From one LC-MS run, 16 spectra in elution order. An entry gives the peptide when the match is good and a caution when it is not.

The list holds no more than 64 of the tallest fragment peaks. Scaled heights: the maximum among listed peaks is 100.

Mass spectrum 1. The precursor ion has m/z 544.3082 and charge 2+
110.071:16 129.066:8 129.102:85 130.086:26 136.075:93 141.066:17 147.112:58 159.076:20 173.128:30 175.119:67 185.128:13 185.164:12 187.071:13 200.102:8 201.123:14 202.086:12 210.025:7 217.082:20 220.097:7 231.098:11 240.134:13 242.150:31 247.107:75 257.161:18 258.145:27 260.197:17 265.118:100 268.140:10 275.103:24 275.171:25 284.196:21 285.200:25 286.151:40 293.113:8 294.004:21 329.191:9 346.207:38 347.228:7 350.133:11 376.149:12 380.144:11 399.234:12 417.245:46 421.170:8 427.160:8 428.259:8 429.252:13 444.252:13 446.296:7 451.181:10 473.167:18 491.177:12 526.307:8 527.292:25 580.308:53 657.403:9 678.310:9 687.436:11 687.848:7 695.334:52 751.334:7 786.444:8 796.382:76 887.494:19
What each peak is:
* 175.119 = y1
* 329.191 = y3
* 428.259 = y4
* 657.403 = y6
* 786.444 = y7
* 887.494 = y8
* 444.252 = y8 2+
* 201.123 = b2
* 173.128 = a2
Shortlist:
1. TVTETKVPGR, probability 80%

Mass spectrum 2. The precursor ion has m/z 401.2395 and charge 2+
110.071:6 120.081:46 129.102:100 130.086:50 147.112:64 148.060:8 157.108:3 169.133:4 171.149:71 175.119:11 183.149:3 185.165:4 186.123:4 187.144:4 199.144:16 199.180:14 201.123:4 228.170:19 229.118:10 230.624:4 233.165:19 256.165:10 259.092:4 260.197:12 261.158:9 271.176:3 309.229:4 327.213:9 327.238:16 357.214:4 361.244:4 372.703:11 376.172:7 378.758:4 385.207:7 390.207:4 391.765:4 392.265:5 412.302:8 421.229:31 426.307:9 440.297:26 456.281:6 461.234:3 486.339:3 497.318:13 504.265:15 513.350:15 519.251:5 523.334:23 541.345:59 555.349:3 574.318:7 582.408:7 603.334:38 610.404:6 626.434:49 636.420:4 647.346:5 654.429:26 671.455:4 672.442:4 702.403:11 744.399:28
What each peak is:
* 148.060 = y1
* 376.172 = y3
* 504.265 = y4
* 603.334 = y5
* 702.403 = y6
* 199.144 = b2
* 426.307 = b4
* 259.092 = y2-H2O
* 171.149 = a2
* 327.238 = VVK internal
* 357.214 = KVE internal
* 456.281 = VKVE internal
Shortlist:
1. VVVKVEE, probability 85%
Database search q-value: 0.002

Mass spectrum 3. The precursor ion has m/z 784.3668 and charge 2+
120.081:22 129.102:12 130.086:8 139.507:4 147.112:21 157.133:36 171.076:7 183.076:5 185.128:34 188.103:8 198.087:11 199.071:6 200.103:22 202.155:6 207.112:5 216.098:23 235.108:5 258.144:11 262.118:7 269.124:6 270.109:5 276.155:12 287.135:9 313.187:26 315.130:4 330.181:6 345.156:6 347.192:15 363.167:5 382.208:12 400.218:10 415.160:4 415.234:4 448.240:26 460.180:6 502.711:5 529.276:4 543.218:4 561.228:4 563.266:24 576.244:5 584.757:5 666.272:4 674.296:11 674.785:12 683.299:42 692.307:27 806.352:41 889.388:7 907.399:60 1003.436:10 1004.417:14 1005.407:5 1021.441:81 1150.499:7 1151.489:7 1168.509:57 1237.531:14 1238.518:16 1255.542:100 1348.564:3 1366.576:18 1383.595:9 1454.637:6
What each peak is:
* 147.112 = y1
* 276.155 = y2
* 347.192 = y3
* 448.240 = y4
* 563.266 = y5
* 692.307 = y6
* 806.352 = y7
* 907.399 = y8
* 1021.441 = y9
* 1168.509 = y10
* 584.757 = y10 2+
* 1255.542 = y11
* 1383.595 = y12
* 1454.637 = y13
* 185.128 = b2
* 313.187 = b3
* 400.218 = b4
* 129.102 = y1-H2O
* 130.086 = y1-NH3
* 258.144 = y2-H2O
* 674.296 = y6-H2O
* 889.388 = y8-H2O
* 1003.436 = y9-H2O
* 1004.417 = y9-NH3
* 502.711 = y9-NH3 2+
* 1150.499 = y10-H2O
* 1151.489 = y10-NH3
* 576.244 = y10-NH3 2+
* 1237.531 = y11-H2O
* 1238.518 = y11-NH3
* 1366.576 = y12-NH3
* 683.299 = y12-H2O 2+
* 382.208 = b4-H2O
* 529.276 = b5-H2O
* 157.133 = a2
* 188.103 = QS-CO internal
* 198.087 = QS-H2O internal
* 200.103 = AQ internal
* 207.112 = SF-CO internal
* 216.098 = QS internal
* 235.108 = SF internal
* 262.118 = FN internal
* 269.124 = AQS-H2O internal
* 287.135 = AQS internal
* 345.156 = QSF-H2O internal
* 363.167 = QSF internal
* 120.081 = immonium F
Shortlist:
1. LAQSFNTNEDTAEK, probability 99%
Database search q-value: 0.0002

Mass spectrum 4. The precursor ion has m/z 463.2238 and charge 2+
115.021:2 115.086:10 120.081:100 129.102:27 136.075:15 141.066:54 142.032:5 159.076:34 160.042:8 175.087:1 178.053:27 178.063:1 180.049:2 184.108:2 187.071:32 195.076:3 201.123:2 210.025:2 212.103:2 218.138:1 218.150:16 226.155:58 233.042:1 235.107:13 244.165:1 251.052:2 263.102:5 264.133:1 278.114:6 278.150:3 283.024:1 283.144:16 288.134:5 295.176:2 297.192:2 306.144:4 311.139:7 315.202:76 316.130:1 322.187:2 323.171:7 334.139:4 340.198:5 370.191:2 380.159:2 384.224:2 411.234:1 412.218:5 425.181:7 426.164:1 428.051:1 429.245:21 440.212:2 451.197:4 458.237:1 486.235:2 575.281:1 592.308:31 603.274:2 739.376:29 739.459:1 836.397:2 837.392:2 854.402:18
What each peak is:
* 218.150 = y2
* 315.202 = y3
* 429.245 = y4
* 592.308 = y5
* 739.376 = y6
* 370.191 = y6 2+
* 854.402 = y7
* 187.071 = b2
* 334.139 = b3
* 836.397 = b7
* 201.123 = y2-NH3
* 297.192 = y3-H2O
* 411.234 = y4-H2O
* 412.218 = y4-NH3
* 575.281 = y5-NH3
* 316.130 = b3-H2O
* 159.076 = a2
* 306.144 = a3
* 184.108 = NP-CO internal
* 212.103 = NP internal
* 226.155 = PK internal
* 235.107 = DF-CO internal
* 263.102 = DF internal
* 278.114 = YN internal
* 283.144 = FY-CO internal
* 311.139 = FY internal
* 340.198 = NPK internal
* 425.181 = FYN internal
* 426.164 = DFY internal
* 120.081 = immonium F
* 136.075 = immonium Y
Shortlist:
1. ADFYNPKA, probability 99%
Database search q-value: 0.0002

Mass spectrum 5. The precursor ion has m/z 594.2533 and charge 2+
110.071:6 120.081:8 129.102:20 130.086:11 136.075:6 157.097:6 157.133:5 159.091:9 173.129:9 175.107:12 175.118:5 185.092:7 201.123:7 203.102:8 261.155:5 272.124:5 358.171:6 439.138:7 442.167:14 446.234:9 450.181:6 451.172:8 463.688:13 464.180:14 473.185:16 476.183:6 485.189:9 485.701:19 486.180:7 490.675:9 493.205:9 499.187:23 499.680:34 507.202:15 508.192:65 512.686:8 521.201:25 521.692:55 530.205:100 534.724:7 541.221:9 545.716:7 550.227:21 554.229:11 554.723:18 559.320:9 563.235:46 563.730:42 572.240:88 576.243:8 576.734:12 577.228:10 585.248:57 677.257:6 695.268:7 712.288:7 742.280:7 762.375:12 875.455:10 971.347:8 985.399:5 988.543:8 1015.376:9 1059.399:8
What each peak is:
* 261.155 = y2
* 446.234 = y4
* 559.320 = y5
* 712.288 = y6
* 985.399 = y8
* 493.205 = y8 2+
* 203.102 = b2
* 742.280 = b6
* 129.102 = y1-H2O
* 130.086 = y1-NH3
* 358.171 = y3-NH3
* 695.268 = y6-NH3
* 534.724 = y9-H2O 2+
* 185.092 = b2-H2O
* 272.124 = b3-H2O
* 175.107 = a2
* 585.248 = precursor-H2O 2+
* 159.091 = immonium W
Shortlist:
1. TTSWDLANNK with a calcium ion in place of two protons (+37.947 Da); the site is not settled, probability 75%

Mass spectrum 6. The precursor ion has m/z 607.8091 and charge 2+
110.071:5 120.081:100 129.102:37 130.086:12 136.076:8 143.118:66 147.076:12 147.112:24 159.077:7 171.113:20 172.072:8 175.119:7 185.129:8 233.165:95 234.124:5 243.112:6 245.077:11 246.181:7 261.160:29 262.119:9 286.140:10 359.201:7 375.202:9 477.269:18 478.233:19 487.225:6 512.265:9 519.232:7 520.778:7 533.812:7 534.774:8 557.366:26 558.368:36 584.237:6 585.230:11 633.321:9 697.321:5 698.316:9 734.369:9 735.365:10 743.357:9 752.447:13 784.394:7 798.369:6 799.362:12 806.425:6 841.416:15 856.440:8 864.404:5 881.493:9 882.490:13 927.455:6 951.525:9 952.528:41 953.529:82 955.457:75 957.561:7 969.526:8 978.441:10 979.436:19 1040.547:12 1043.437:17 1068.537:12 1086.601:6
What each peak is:
* 147.076 = y2
* 487.225 = b4
* 784.394 = b7
* 841.416 = b8
* 955.457 = b9
* 478.233 = b9 2+
* 1068.537 = b10
* 534.774 = b10 2+
* 1040.547 = a10
Shortlist:
1. TNDRPSIGNLAG, probability 70%

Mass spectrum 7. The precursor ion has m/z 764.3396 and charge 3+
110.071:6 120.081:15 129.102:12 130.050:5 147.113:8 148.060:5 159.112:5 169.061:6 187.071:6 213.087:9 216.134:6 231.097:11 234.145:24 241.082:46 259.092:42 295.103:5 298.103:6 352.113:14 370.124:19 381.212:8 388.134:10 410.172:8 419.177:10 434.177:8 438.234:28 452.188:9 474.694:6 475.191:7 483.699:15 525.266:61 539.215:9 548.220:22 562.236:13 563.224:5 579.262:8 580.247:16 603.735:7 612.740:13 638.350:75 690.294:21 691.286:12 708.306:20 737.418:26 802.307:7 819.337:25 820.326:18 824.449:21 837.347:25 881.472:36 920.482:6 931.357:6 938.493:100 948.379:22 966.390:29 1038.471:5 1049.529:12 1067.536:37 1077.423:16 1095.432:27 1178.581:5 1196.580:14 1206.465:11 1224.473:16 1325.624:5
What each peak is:
* 147.113 = y1
* 234.145 = y2
* 381.212 = y3
* 438.234 = y4
* 525.266 = y5
* 638.350 = y6
* 737.418 = y7
* 824.449 = y8
* 881.472 = y9
* 938.493 = y10
* 1067.536 = y11
* 1196.580 = y12
* 1325.624 = y13
* 187.071 = b2
* 452.188 = b4
* 580.247 = b5
* 708.306 = b6
* 837.347 = b7
* 419.177 = b7 2+
* 966.390 = b8
* 483.699 = b8 2+
* 1095.432 = b9
* 548.220 = b9 2+
* 1224.473 = b10
* 612.740 = b10 2+
* 129.102 = y1-H2O
* 216.134 = y2-H2O
* 920.482 = y10-H2O
* 1049.529 = y11-H2O
* 169.061 = b2-H2O
* 298.103 = b3-NH3
* 434.177 = b4-H2O
* 562.236 = b5-H2O
* 563.224 = b5-NH3
* 690.294 = b6-H2O
* 819.337 = b7-H2O
* 820.326 = b7-NH3
* 410.172 = b7-H2O 2+
* 948.379 = b8-H2O
* 474.694 = b8-H2O 2+
* 1077.423 = b9-H2O
* 539.215 = b9-H2O 2+
* 1206.465 = b10-H2O
* 603.735 = b10-H2O 2+
* 231.097 = EE-CO internal
* 241.082 = EE-H2O internal
* 259.092 = EE internal
* 370.124 = EEE-H2O internal
* 388.134 = EEE internal
* 110.071 = immonium H
* 120.081 = immonium F
* 475.191 = b8-H2O 2+ isotope
Shortlist:
1. Q(deam)GQHQQEEEEEGGSVLSGFSK, probability 95%
2. QGQ(deam)HQQEEEEEGGSVLSGFSK, probability 5%
These differ only in where the modification sits.
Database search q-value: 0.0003

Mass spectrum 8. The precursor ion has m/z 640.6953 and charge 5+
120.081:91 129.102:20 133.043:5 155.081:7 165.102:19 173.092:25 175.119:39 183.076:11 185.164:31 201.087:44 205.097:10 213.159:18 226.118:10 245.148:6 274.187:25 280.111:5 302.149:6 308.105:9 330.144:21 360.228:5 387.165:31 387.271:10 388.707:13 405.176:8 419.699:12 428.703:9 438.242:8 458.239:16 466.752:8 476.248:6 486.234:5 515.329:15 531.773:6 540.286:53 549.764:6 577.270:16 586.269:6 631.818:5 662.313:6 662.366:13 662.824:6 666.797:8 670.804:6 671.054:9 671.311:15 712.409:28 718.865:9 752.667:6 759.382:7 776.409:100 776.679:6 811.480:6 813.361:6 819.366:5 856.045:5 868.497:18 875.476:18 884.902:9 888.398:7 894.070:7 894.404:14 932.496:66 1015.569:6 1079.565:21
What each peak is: none made
Shortlist: unassigned

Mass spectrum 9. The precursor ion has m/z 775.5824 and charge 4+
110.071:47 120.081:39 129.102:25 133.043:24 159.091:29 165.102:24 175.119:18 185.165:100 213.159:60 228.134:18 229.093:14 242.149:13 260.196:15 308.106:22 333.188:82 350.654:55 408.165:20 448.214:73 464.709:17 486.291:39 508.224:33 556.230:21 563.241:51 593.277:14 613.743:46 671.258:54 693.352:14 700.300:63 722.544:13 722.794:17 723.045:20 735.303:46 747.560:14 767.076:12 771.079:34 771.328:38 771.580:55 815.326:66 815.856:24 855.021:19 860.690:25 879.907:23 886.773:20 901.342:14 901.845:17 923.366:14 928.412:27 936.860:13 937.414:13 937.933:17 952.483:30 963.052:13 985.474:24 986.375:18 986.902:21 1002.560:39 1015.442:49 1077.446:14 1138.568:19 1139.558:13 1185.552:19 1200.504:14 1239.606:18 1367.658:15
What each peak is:
* 175.119 = y1
* 333.188 = y3
* 448.214 = y4
* 563.241 = y5
* 700.300 = y6
* 350.654 = y6 2+
* 815.326 = y7
* 408.165 = y7 2+
* 928.412 = y8
* 464.709 = y8 2+
* 1015.442 = y9
* 508.224 = y9 2+
* 1185.552 = y11
* 593.277 = y11 2+
* 815.856 = y15 2+
* 879.907 = y16 2+
* 937.414 = y17 2+
* 860.690 = y23 3+
* 963.052 = y25 3+
* 722.544 = y25 4+
* 213.159 = b2
* 735.303 = b12 2+
* 901.342 = b15 2+
* 1200.504 = b21 2+
* 1077.446 = b19-H2O 2+
* 185.165 = a2
* 771.079 = precursor-H2O 4+
* 771.328 = precursor-NH3 4+
* 308.106 = FC(cam) internal
* 110.071 = immonium H
* 120.081 = immonium F
* 133.043 = immonium C(cam)
* 722.794 = y25 4+ isotope
* 723.045 = y25 4+ 2nd isotope
* 771.580 = precursor-NH3 4+ isotope
* 901.845 = b15 2+ isotope
Shortlist:
1. LVFC(cam)PQQAEDDKC(cam)GDIGISIDHDDGTR, carrying a calcium ion in place of two protons (+37.947 Da) at an undetermined site, probability 90%

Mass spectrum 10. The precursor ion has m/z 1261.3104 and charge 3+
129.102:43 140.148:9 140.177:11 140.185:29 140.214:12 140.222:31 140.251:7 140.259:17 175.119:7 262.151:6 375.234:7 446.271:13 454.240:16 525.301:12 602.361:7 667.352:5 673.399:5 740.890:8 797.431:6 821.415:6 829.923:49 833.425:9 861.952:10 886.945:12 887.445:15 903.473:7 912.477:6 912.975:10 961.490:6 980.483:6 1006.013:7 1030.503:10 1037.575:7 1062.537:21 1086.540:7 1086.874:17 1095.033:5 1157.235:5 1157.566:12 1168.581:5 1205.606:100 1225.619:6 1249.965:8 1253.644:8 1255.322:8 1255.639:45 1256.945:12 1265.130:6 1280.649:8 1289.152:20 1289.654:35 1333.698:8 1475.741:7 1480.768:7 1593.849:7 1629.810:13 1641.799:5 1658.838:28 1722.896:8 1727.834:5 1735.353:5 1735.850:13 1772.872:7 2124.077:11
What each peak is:
* 175.119 = y1
* 262.151 = y2
* 375.234 = y3
* 446.271 = y4
* 602.361 = y6
* 673.399 = y7
* 833.425 = y8
* 961.490 = y9
* 1205.606 = y11
* 1333.698 = y12
* 667.352 = y12 2+
* 1658.838 = y15
* 829.923 = y15 2+
* 1772.872 = y16
* 886.945 = y16 2+
* 1030.503 = y18 2+
* 1095.033 = y19 2+
* 1265.130 = y23 2+
* 1735.353 = y31 2+
* 1157.235 = y31 3+
* 525.301 = b5
* 1037.575 = b9
* 1253.644 = b11
* 1480.768 = b14
* 740.890 = b14 2+
* 1593.849 = b15
* 797.431 = b15 2+
* 1722.896 = b16
* 861.952 = b16 2+
* 912.477 = b17 2+
* 2124.077 = b19
* 1062.537 = b19 2+
* 1289.152 = b23 2+
* 1641.799 = y15-NH3
* 821.415 = y15-NH3 2+
* 903.473 = b17-H2O 2+
* 1280.649 = b23-NH3 2+
* 1255.639 = precursor-NH3 3+
* 454.240 = PNNK internal
* 887.445 = y16 2+ isotope
* 912.975 = b17 2+ isotope
* 1157.566 = y31 3+ isotope
* 1289.654 = b23 2+ isotope
* 1735.850 = y31 2+ isotope
Shortlist:
1. ALKPDNRIESEGGLIETWNPNNKPFQC(cam)AGVALSR, probability 99%
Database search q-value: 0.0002

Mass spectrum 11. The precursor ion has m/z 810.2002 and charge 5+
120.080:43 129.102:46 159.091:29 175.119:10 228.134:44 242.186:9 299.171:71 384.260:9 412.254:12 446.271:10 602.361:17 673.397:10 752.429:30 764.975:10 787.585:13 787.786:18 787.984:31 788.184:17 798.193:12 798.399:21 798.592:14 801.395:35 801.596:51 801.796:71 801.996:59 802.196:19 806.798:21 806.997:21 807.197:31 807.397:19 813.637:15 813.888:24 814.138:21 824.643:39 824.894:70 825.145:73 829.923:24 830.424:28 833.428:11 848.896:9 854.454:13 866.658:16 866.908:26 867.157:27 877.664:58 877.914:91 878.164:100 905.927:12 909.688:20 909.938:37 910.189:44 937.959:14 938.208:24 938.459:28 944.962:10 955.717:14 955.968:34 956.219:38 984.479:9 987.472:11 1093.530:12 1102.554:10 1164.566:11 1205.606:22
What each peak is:
* 175.119 = y1
* 446.271 = y4
* 602.361 = y6
* 673.397 = y7
* 833.428 = y8
* 1205.606 = y11
* 829.923 = y15 2+
* 787.585 = y35 5+
* 228.134 = b2
* 299.171 = b3
* 412.254 = b4
* 752.429 = b7
* 854.454 = b16 2+
* 384.260 = a4
* 806.798 = precursor-NH3 5+
* 120.080 = immonium F
* 159.091 = immonium W
* 787.786 = y35 5+ isotope
* 787.984 = y35 5+ 2nd isotope
* 788.184 = y35 5+ 3rd isotope
* 806.997 = precursor-NH3 5+ isotope
* 807.197 = precursor-NH3 5+ 2nd isotope
* 807.397 = precursor-NH3 5+ 3rd isotope
* 830.424 = y15 2+ isotope
Shortlist:
1. LNALKPDNRIESEGGLIETWNPNNKPFQC(cam)AGVALSR with a calcium ion in place of two protons (+37.947 Da) (unlocalised), probability 40%

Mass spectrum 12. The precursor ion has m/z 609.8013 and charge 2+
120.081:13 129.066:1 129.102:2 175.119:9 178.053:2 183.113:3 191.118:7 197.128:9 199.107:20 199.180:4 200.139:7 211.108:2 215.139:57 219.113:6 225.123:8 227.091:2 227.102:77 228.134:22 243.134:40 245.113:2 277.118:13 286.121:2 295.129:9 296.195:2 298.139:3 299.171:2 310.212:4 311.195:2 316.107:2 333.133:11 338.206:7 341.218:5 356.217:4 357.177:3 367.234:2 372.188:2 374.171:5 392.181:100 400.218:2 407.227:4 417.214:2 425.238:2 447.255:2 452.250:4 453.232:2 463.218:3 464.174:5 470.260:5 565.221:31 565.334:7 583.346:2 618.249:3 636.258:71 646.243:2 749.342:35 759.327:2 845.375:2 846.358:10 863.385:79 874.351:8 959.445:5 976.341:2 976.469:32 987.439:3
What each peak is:
* 175.119 = y1
* 565.221 = y4
* 636.258 = y5
* 749.342 = y6
* 863.385 = y7
* 976.469 = y8
* 243.134 = b2
* 356.217 = b3
* 470.260 = b4
* 583.346 = b5
* 464.174 = y3-H2O
* 618.249 = y5-H2O
* 845.375 = y7-H2O
* 846.358 = y7-NH3
* 959.445 = y8-NH3
* 225.123 = b2-H2O
* 338.206 = b3-H2O
* 452.250 = b4-H2O
* 453.232 = b4-NH3
* 565.334 = b5-H2O
* 215.139 = a2
* 200.139 = IN-CO internal
* 228.134 = IN internal
* 299.171 = NLA internal
* 341.218 = LIN internal
Shortlist:
1. ELINLAT(-h2o)M(ox)C(cam)R, probability 90%
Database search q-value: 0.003

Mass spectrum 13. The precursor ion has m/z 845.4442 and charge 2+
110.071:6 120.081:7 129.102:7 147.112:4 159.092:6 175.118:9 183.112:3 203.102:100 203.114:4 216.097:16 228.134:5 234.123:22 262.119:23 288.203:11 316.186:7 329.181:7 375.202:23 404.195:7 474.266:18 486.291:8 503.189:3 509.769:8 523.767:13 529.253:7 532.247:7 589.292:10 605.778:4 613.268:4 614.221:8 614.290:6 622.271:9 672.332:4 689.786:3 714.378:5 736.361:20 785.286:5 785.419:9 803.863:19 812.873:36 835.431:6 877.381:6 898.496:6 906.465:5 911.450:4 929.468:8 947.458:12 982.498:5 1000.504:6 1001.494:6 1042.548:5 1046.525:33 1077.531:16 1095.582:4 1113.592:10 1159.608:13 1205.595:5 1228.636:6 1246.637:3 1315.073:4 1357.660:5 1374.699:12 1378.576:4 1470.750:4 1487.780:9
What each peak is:
* 203.102 = y2
* 316.186 = y3
* 262.119 = b2
* 375.202 = b3
* 947.458 = b9
* 1046.525 = b10
* 523.767 = b10 2+
* 1159.608 = b11
* 1246.637 = b12
* 1374.699 = b13
* 1487.780 = b14
* 1228.636 = b12-H2O
* 1357.660 = b13-NH3
* 1470.750 = b14-NH3
* 234.123 = a2
* 216.097 = SQ internal
* 329.181 = ISQ internal
* 120.081 = immonium F
Shortlist:
1. NFLAGSKDNVISQIPS, probability 99%
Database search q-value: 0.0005

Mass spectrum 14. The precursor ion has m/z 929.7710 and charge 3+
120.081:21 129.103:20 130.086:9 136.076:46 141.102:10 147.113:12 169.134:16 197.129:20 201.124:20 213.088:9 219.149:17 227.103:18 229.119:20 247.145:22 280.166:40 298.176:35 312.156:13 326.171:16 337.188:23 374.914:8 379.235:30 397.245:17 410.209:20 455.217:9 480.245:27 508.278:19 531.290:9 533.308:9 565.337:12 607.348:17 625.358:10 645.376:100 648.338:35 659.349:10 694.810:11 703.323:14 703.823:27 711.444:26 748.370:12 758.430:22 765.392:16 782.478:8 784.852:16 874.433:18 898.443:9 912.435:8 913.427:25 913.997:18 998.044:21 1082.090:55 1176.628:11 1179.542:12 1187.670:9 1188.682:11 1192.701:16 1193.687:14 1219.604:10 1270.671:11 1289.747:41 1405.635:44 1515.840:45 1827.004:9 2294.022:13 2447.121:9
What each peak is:
* 147.113 = y1
* 531.290 = y4
* 659.349 = y5
* 1179.542 = y9
* 1405.635 = y11
* 703.323 = y11 2+
* 784.852 = y12 2+
* 247.145 = b2
* 410.209 = b3
* 765.392 = b7
* 1219.604 = b11
* 129.103 = y1-H2O
* 130.086 = y1-NH3
* 898.443 = y7-NH3
* 694.810 = y11-NH3 2+
* 748.370 = b7-NH3
* 219.149 = a2
* 326.171 = PDI internal
* 455.217 = PDIE internal
* 120.081 = immonium F
* 136.076 = immonium Y
Shortlist:
1. VFYLAGNPDIEYPETM(diox)QQQQQQK, probability 40%

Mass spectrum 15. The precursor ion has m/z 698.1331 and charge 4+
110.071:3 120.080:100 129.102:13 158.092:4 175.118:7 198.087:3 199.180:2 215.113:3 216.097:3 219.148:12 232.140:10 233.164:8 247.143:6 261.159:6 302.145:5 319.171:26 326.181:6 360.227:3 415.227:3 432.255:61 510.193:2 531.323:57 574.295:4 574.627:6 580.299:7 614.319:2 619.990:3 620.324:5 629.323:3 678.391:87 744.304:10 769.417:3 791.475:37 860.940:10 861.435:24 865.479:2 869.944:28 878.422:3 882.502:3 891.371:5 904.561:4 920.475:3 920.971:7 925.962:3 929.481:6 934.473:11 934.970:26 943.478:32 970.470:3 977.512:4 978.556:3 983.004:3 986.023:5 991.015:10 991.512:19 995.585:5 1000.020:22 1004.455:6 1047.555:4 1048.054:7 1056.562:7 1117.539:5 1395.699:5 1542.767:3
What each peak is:
* 175.118 = y1
* 232.140 = y2
* 319.171 = y3
* 432.255 = y4
* 531.323 = y5
* 678.391 = y6
* 791.475 = y7
* 904.561 = y8
* 216.097 = b2
* 769.417 = b7
* 882.502 = b8
* 995.585 = b9
* 869.944 = b16 2+
* 580.299 = b16 3+
* 943.478 = b17 2+
* 629.323 = b17 3+
* 1000.020 = b18 2+
* 1056.562 = b19 2+
* 158.092 = y1-NH3
* 215.113 = y2-NH3
* 302.145 = y3-NH3
* 415.227 = y4-NH3
* 198.087 = b2-H2O
* 326.181 = b3-H2O
* 865.479 = b8-NH3
* 978.556 = b9-NH3
* 860.940 = b16-H2O 2+
* 861.435 = b16-NH3 2+
* 934.473 = b17-H2O 2+
* 934.970 = b17-NH3 2+
* 991.015 = b18-H2O 2+
* 991.512 = b18-NH3 2+
* 1047.555 = b19-H2O 2+
* 1048.054 = b19-NH3 2+
* 219.148 = FV-CO internal
* 233.164 = FL-CO internal
* 247.143 = FV internal
* 261.159 = FL internal
* 360.227 = LFV internal
* 110.071 = immonium H
* 120.080 = immonium F
Shortlist:
1. QSKPNTILLPHHADADFLLFVLSGR, probability 99%
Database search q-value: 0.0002

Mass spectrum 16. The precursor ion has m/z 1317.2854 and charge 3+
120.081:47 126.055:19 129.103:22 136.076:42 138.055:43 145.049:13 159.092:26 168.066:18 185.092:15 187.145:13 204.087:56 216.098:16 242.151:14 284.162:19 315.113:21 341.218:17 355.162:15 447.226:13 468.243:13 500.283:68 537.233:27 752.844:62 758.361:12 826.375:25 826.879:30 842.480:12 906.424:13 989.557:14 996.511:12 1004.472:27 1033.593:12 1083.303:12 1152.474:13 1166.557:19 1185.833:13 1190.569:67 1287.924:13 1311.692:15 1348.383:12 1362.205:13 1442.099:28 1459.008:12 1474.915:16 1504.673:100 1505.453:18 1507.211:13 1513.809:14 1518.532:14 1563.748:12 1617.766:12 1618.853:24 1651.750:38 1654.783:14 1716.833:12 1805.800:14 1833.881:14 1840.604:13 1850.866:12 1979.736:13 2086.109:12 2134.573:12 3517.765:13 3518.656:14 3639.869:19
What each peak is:
* 500.283 = y4
* 758.361 = y6
* 1190.569 = y10
* 1504.673 = y13
* 752.844 = y13 2+
* 1651.750 = y14
* 826.375 = y14 2+
* 537.233 = b5
* 1004.472 = b9
* 1850.866 = b17
* 129.103 = y1-H2O
* 1833.881 = b17-NH3
* 315.113 = PGC(cam) internal
* 355.162 = PQE internal
* 468.243 = PQEI internal
* 120.081 = immonium F
* 136.076 = immonium Y
* 826.879 = y14 2+ isotope
Shortlist:
1. SYTNAPQEIYIQQGSGIFGMIFPGC(cam)PSTFEEPQQK, probability 60%

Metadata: Sample conditions: organism: Glycine max; material: soybean protein isolate; extract: alkaline extraction, acid precipitation, soluble at pH 7.2, ultrafiltration 3 kDa. Protein digestion was performed with trypsin. Mass spectrometer Orbitrap Exploris 480, fragmentation HCD.